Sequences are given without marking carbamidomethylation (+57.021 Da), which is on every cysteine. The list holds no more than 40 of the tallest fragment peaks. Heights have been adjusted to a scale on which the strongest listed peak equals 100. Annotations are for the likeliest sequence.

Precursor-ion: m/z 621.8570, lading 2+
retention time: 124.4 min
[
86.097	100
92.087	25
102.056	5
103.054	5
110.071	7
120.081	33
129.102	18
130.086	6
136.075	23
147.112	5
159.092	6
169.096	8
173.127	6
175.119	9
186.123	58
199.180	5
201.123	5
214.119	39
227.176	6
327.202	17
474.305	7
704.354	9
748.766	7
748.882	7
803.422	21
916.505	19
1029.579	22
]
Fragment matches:
175.119 y1
474.305 y4
704.354 y6
803.422 y7
916.505 y8
1029.579 y9
214.119 b2
327.202 b3
186.123 a2
173.127 int SI-CO
199.180 int LI-CO
201.123 int SI
227.176 int LI
86.097 immonium L/I
Best hit: NVLIVDDSIVR, probability 50%; or NVLLVDDSIVR, probability 50%

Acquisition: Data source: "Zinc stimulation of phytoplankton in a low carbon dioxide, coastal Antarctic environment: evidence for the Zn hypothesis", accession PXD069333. Shipboard incubation experiments with natural coastal Antarctic phytoplankton communities tested whether zinc, iron and vitamin B12 limit growth. Seawater was amended with iron, zinc, B12, combinations, or the iron chelator desferrioxamine B, and the biomass was analysed by metaproteomics to detect zinc and iron stress proteins. Sample details: organism: marine phytoplankton community (marine metagenome); material: seawater particulate biomass on GFF filter; setting: coastal Antarctic surface ocean, shipboard incubation; treatment: zinc. The digestion used trypsin. The data come from Orbitrap Fusion.